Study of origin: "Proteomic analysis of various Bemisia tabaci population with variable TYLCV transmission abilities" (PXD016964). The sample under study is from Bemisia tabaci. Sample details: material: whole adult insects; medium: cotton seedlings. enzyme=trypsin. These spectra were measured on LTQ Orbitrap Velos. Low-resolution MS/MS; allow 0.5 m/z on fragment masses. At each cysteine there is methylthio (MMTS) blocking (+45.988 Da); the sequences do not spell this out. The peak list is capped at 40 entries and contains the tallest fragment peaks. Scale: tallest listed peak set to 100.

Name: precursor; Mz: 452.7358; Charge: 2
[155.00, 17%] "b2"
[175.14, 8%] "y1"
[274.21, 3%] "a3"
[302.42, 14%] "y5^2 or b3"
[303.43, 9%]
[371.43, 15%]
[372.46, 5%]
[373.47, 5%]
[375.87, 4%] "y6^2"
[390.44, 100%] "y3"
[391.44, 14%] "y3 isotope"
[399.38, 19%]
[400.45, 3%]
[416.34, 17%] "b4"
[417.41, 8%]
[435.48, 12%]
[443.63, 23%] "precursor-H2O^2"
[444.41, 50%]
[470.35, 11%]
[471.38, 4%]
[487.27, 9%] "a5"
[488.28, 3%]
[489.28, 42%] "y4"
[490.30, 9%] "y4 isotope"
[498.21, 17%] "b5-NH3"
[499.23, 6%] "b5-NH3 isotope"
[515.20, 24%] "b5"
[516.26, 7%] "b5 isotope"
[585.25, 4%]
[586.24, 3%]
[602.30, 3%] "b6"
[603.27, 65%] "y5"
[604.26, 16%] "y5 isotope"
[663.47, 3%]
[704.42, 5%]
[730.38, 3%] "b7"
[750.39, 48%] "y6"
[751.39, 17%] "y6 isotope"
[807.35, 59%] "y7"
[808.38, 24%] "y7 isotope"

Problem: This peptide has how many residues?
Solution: 8 residues.

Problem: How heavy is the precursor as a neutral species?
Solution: 903.457 Da, the result of (m/z minus 1.00728) times 2.

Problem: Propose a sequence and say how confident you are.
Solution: PGFNVSQR 99%

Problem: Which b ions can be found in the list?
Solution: b2, b4, b5, b6 and b7.

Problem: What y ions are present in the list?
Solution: y1, y3, y4, y5, y6 and y7.